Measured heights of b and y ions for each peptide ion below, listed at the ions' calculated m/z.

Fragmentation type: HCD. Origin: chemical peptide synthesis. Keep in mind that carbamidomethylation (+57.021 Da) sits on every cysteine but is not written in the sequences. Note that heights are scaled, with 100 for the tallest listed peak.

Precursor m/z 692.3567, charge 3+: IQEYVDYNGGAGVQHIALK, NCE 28
147.113  29.6 [y1]
242.150  88.7 [b2]
260.197  12.1 [y2]
331.234  23.3 [y3]
371.193  26.1 [b3]
433.266  7.6 [y8 2+]
525.806  8.2 [y11 2+]
534.256  9.9 [b4]
581.377  11.2 [y5]
582.828  20.8 [y12 2+]
664.359  29.0 [y13 2+]
709.436  13.2 [y6]
721.873  62.2 [y14 2+]
771.407  44.6 [y15 2+]
852.939  48.8 [y16 2+]
865.525  20.4 [y8]
908.437  24.7 [b17 2+]
917.460  100.0 [y17 2+]
981.489  17.6 [y18 2+]
993.584  8.6 [y10]
1050.605  18.0 [y11]
1164.648  15.8 [y12]
1442.739  8.6 [y14]

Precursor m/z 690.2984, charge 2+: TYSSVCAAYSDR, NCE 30
175.119  36.3 [y1]
265.118  46.6 [b2]
352.150  16.0 [b3]
377.178  11.1 [y3]
540.241  29.3 [y4]
611.278  27.2 [y5]
682.315  36.3 [y6]
842.346  89.7 [y7]
1028.447  35.9 [y9]
1115.479  100.0 [y10]

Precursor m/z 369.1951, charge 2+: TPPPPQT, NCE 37
120.066  41.3 [y1]
199.108  22.5 [b2]
296.160  100.0 [b3]
345.177  3.3 [y3]
393.213  37.7 [b4]
442.230  7.3 [y4]
490.266  2.4 [b5]

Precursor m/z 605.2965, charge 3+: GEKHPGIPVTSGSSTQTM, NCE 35
150.058  100.0 [y1]
187.071  10.9 [b2]
251.106  90.3 [y2]
303.653  7.8 [b6 2+]
360.195  14.1 [b7 2+]
408.722  16.0 [b8 2+]
452.225  16.2 [b4]
458.256  10.1 [b9 2+]
508.780  6.1 [b10 2+]
549.278  9.3 [b5]
552.296  9.3 [b11 2+]
580.807  9.9 [b12 2+]
606.299  18.6 [b6]
624.323  18.1 [b13 2+]
667.839  6.9 [b14 2+]
718.362  6.0 [b15 2+]
719.383  77.4 [b7]
782.392  10.4 [b16 2+]
915.505  20.8 [b9]

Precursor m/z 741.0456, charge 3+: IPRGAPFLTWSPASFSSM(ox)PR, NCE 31
175.119  4.3 [y1]
211.144  6.9 [b2]
272.172  6.0 [y2]
498.234  20.3 [y9 2+]
541.750  7.0 [y10 2+]
593.271  23.8 [y5]
739.425  8.2 [b7]
740.340  7.0 [y6]
741.399  100.0 [b14 2+]
827.372  14.5 [y7]
852.509  9.8 [b8]
898.409  10.8 [y8]
953.557  18.2 [b9]
995.461  35.3 [y9]
1082.494  13.4 [y10]
1226.668  11.4 [b11]

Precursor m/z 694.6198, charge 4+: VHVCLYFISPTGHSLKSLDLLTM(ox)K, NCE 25
147.113  8.3 [y1]
237.135  15.2 [b2]
294.148  3.6 [y2]
336.203  7.8 [b3]
386.694  6.8 [b6 2+]
395.196  4.2 [y3]
460.228  22.8 [b7 2+]
496.234  4.3 [b4]
508.280  2.5 [y4]
516.770  14.1 [b8 2+]
552.971  32.3 [y15 3+]
560.286  19.2 [b9 2+]
581.982  41.3 [y16 3+]
609.318  21.6 [b5]
619.677  9.4 [y17 3+]
621.364  5.6 [y5]
668.699  4.8 [y18 3+]
729.903  5.7 [y13 2+]
736.391  3.1 [y6]
756.377  6.5 [b13 2+]
772.381  42.3 [b6]
780.427  7.7 [y14 2+]
814.092  3.6 [y21 3+]
828.953  100.0 [y15 2+]
847.115  9.7 [y22 3+]
849.475  4.1 [y7]
856.435  4.0 [b15 2+]
872.469  84.3 [y16 2+]
919.449  62.0 [b7]
929.011  37.2 [y17 2+]
936.507  7.1 [y8]
1002.545  16.4 [y18 2+]
1032.534  12.3 [b8]
1064.602  3.8 [y9]
1119.566  7.8 [b9]

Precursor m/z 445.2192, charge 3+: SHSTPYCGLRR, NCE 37
175.119  68.1 [y1]
225.098  100.0 [b2]
251.166  2.1 [y4 2+]
312.130  8.4 [b3]
331.182  7.3 [y5 2+]
337.151  3.7 [b6 2+]
412.713  4.6 [y6 2+]
413.178  4.5 [b4]
461.240  80.2 [y7 2+]
501.326  5.1 [y4]
511.764  23.4 [y8 2+]
555.280  72.2 [y9 2+]
661.356  8.5 [y5]
824.420  5.9 [y6]
921.472  8.9 [y7]

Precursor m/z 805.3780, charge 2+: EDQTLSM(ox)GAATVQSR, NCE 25
175.119  5.3 [y1]
262.151  9.9 [y2]
373.135  10.6 [b3]
390.210  23.0 [y3]
474.183  17.5 [b4]
489.278  18.6 [y4]
512.248  4.9 [y10 2+]
568.790  5.0 [y11 2+]
587.267  20.9 [b5]
590.326  21.5 [y5]
619.314  7.9 [y12 2+]
661.363  24.6 [y6]
683.343  12.2 [y13 2+]
732.400  10.2 [y7]
789.421  37.9 [y8]
936.457  35.1 [y9]
1020.430  6.9 [b10]
1023.489  100.0 [y10]
1136.573  22.6 [y11]
1220.546  14.0 [b12]
1237.620  18.5 [y12]

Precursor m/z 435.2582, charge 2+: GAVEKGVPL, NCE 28
129.066  6.8 [b2]
132.102  12.7 [y1]
228.134  6.8 [b3]
229.155  100.0 [y2]
357.177  3.2 [b4]
369.711  3.0 [b8 2+]
371.229  7.4 [y7 2+]
485.272  3.9 [b5]
542.293  13.6 [b6]
641.362  50.4 [b7]
642.382  27.6 [y6]
741.451  8.5 [y7]